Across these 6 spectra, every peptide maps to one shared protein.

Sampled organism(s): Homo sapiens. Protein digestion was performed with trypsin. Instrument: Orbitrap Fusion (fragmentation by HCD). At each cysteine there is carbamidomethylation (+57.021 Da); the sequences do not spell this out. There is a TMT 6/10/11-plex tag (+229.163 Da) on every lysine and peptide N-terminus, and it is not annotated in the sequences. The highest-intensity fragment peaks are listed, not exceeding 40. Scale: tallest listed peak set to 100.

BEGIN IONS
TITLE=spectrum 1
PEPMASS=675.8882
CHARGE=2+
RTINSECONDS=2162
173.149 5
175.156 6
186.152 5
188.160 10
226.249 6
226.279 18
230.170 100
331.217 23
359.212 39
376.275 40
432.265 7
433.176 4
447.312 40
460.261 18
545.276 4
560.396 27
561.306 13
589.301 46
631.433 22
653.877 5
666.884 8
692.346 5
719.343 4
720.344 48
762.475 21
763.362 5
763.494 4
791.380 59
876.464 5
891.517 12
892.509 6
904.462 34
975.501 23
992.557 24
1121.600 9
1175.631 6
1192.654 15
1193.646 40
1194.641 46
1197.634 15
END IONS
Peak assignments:
y1 +K: 376.275
y2 +A: 447.312
y3 +L: 560.396
y4 +A: 631.433
y5 +M: 762.475
y6 +E: 891.517
y7 +T: 992.557
b1 +E: 359.212
b2 +T: 460.261
b3 +E: 589.301
b4 +M: 720.344
b5 +A: 791.380
b6 +L: 904.462
b7 +A: 975.501
a1: 331.217
a2: 432.265
a3: 561.306
a4: 692.346
a6: 876.464
prec-H2O++: 666.884
TEMA internal: 433.176
tag ion: 230.170
Rank 1: ETEMALAK
Certainty: 99%

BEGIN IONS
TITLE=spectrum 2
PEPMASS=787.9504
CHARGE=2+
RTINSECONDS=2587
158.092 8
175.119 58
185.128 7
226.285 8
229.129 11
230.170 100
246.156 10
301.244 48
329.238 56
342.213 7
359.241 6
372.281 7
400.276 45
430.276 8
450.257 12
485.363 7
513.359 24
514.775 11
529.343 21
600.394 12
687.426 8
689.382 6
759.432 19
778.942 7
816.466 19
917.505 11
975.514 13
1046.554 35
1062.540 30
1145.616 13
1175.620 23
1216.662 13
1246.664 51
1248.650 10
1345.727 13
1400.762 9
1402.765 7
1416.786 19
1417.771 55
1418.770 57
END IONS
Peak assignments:
y1 +R: 175.119
y2 +A: 246.156
y3 +L: 359.241
y4 +A: 430.276
y5 +V: 529.343
y7 +TE: 759.432
y9 +SE: 975.514
y10 +S: 1062.540
y11 +L: 1175.620
y12 +A: 1246.664
b1 +V: 329.238
b2 +A: 400.276
b3 +L: 513.359
b4 +S: 600.394
b5 +S: 687.426
b6 +E: 816.466
b7 +T: 917.505
b8 +E: 1046.554
b9 +V: 1145.616
b10 +A: 1216.662
b12 +LA: 1400.762
y1-NH3: 158.092
y2-NH3: 229.129
y3-NH3: 342.213
a1: 301.244
a2: 372.281
a3: 485.363
prec-H2O++: 778.942
AL internal: 185.128
tag ion: 230.170
Rank 1: VALSSETEVALAR
Certainty: 99%

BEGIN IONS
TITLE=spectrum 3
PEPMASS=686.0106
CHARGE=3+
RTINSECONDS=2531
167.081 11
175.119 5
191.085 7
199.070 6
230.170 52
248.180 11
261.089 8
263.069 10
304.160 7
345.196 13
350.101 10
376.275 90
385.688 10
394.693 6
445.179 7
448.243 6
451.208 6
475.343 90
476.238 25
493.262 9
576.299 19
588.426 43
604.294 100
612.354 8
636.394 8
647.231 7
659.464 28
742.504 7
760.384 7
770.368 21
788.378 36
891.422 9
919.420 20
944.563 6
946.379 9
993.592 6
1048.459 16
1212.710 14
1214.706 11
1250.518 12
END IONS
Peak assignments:
y1 +K: 376.275
y2 +V: 475.343
y3 +L: 588.426
y4 +A: 659.464
b1 +D: 345.196
b2 +M: 476.238
b3 +Q: 604.294
b5 +PS: 788.378
b6 +M: 919.420
b7 +E: 1048.459
b9 +SD: 1250.518
y5-CH4SO: 742.504
y7-CH4SO: 944.563
b5-H2O: 770.368
a2: 448.243
a3: 576.299
a5: 760.384
a6: 891.422
ME internal: 261.089
DM[Oxidation] internal: 263.069
SDM[Oxidation] internal: 350.101
PSMESD internal: 647.231
tag ion: 230.170
Rank 1: DMQPSMESDM[Oxidation]ALVK
Certainty: 99%

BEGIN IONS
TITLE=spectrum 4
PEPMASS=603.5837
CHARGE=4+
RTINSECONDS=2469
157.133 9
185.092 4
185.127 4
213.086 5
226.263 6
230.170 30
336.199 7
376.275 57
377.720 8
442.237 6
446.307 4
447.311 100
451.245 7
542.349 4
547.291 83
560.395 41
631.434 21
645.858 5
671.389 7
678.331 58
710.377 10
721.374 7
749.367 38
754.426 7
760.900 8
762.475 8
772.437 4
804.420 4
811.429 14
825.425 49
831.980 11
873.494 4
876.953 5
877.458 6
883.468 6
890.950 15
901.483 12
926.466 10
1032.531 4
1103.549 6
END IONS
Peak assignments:
y1 +K: 376.275
y2 +A: 447.311
y3 +L: 560.395
y4 +A: 631.434
y5 +M: 762.475
y11++: 831.980
b3 +TTD: 547.291
b4 +M: 678.331
b5 +A: 749.367
b8++ +PSK: 645.858
b9++ +E: 710.377
b10++ +T: 760.900
b11++ +E: 825.425
b12++ +M: 890.950
b13++ +A: 926.466
y6-H2O: 873.494
y15-NH3++: 1032.531
a5: 721.374
AL-CO internal: 157.133
PS internal: 185.092
AL internal: 185.127
PSK internal: 542.349
PSKE internal: 671.389
PSKET internal: 772.437
PSKETE internal: 901.483
tag ion: 230.170
Rank 1: TTDMAPSKETEMALAK
Certainty: 99%

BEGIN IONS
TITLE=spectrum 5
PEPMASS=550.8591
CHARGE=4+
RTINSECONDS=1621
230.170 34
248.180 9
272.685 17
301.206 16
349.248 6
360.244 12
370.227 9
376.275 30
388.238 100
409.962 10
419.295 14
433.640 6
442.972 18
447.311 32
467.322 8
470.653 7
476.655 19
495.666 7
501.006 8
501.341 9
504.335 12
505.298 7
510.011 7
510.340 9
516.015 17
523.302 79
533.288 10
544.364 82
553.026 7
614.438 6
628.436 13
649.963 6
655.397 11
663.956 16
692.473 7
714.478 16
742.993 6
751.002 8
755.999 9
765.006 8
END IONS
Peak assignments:
y1 +K: 376.275
y2 +A: 447.311
y3 +P: 544.364
y3++: 272.685
b3+++ +KTK: 349.248
b5++ +PL: 628.436
b5+++: 419.295
b6++ +A: 663.956
b6+++: 442.972
b7++ +T: 714.478
b7+++: 476.655
b8++ +T: 765.006
b8+++: 510.340
b9+++ +Q: 553.026
y4-NH3: 655.397
b8-H2O++: 755.999
tag ion: 230.170
Rank 1: KTKPLATTQPAK
Certainty: 99%

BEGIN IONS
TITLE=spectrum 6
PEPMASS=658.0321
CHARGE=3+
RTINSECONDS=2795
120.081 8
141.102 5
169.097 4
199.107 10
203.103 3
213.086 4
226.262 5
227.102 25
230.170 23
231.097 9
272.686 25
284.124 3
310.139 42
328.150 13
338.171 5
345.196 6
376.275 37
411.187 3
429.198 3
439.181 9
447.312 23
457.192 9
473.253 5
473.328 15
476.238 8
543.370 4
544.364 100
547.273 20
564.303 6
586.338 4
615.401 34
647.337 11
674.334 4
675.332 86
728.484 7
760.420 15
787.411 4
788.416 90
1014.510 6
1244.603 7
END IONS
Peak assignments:
y1 +K: 376.275
y2 +A: 447.312
y3 +P: 544.364
y3++: 272.686
y4 +A: 615.401
y5 +I: 728.484
b1 +D: 345.196
b2 +M: 476.238
b3 +A: 547.273
b4 +Q: 675.332
b5 +L: 788.416
b7 +PE: 1014.510
b9 +TE: 1244.603
a4: 647.337
a5: 760.420
AP-CO internal: 141.102
AP internal: 169.097
PE-CO internal: 199.107
ET-CO internal: 203.103
ET-H2O internal: 213.086
PE internal: 227.102
ET internal: 231.097
PET-H2O internal: 310.139
PET internal: 328.150
PETE internal: 457.192
tag ion: 230.170
Rank 1: DMAQLPETEIAPAK
Certainty: 99%

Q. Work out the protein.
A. Microtubule-associated protein 4 (MAP4, P27816).

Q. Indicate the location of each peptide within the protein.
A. TTDMAPSKETEMALAK (247-262), ETEMALAK (255-262), DMQPSMESDMALVK (291-304), VALSSETEVALAR (436-448), DMAQLPETEIAPAK (477-490), KTKPLATTQPAK (700-711).

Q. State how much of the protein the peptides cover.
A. covered=69; length=1152 residues; coverage=6%